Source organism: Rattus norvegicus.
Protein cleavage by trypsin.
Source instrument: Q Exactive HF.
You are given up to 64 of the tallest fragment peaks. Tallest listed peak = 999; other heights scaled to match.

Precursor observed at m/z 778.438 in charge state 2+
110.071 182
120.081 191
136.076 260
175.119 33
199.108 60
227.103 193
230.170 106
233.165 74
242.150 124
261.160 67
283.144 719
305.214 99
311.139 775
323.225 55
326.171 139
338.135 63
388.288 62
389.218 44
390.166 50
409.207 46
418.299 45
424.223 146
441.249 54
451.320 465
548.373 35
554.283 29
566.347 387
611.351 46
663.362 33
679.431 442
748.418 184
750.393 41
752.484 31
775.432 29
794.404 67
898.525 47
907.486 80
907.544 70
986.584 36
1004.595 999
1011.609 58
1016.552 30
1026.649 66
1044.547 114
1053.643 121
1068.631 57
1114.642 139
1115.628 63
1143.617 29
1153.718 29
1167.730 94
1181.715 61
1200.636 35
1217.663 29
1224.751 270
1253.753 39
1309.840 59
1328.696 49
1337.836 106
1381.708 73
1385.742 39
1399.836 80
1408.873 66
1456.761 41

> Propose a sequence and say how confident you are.
1) YFLQPEVLDK[TMTpro] (99%)

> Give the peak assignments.
* 1004.595 = y_6
* 311.139 = b_2
* 283.144 = a_2
* 451.320 = y_1
* 679.431 = y_3
* 566.347 = y_2
* 136.076 = Y immonium
* 227.103 = internal PE
* 120.081 = F immonium
* 424.223 = b_3
* 1114.642 = y_7-H2O
* 326.171 = internal PEV
* 242.150 = internal LQ
* 305.214 = whole tag
* 233.165 = internal FL-CO
* 907.544 = y_5
* 261.160 = internal FL
* 1115.628 = y_7-NH3
* 199.108 = internal PE-CO
* 389.218 = internal FLQ
* 986.584 = y_6-H2O
* 554.283 = internal PEVLD

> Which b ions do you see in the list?
b2 and b3.

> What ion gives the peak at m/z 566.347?
The identity of the m/z 566.347 peak is y_2: the last 2 residues (DK), charge 1+.

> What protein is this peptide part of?
Neutral cholesterol ester hydrolase 1 (Nceh1, B2GV54), residues 168 to 177.